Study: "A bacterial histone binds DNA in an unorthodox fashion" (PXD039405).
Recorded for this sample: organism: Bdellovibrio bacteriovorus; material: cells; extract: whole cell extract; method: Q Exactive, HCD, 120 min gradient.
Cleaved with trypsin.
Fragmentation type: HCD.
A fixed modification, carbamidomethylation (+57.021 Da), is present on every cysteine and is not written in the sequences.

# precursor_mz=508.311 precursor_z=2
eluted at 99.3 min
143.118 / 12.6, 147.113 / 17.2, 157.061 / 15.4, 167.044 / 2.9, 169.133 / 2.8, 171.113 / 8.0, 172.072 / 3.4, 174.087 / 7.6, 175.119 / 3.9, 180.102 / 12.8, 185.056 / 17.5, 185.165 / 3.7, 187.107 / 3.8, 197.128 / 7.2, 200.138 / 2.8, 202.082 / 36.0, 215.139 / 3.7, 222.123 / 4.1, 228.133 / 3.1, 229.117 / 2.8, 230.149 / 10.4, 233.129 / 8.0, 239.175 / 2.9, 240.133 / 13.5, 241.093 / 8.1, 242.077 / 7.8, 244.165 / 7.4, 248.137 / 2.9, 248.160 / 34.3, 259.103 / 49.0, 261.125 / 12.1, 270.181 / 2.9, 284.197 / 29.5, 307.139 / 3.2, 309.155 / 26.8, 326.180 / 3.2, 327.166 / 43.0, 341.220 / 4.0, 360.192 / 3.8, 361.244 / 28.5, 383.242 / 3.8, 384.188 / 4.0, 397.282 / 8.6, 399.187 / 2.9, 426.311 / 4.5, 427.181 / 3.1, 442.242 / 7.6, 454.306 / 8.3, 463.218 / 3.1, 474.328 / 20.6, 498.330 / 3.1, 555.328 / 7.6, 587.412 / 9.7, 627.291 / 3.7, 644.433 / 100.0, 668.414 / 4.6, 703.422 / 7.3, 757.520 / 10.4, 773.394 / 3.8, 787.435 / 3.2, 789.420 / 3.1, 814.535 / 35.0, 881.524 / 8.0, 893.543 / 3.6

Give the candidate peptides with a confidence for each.
SNGIGLLLTK, 99%

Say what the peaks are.
143.118 [internal GI-28]; 147.113 [y1]; 171.113 [internal GI]; 172.072 [internal NG]; 174.087 [a2]; 185.056 [b2-17]; 197.128 [internal LT-18]; 202.082 [b2]; 215.139 [internal LT]; 228.133 [internal GIG]; 230.149 [y2-18]; 241.093 [b3-18]; 242.077 [b3-17]; 248.160 [y2]; 259.103 [b3]; 284.197 [internal IGL]; 341.220 [internal GIGL]; 361.244 [y3]; 397.282 [internal IGLL]; 474.328 [y4]; 587.412 [y5]; 644.433 [y6]; 757.520 [y7]; 814.535 [y8]

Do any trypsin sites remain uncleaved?
Zero.

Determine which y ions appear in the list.
y1, y2, y3, y4, y5, y6, y7 and y8.

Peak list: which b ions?
b2 and b3.

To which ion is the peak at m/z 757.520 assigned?
m/z 757.520 is labelled y7, which refers to the last 7 residues (IGLLLTK), charge 1+.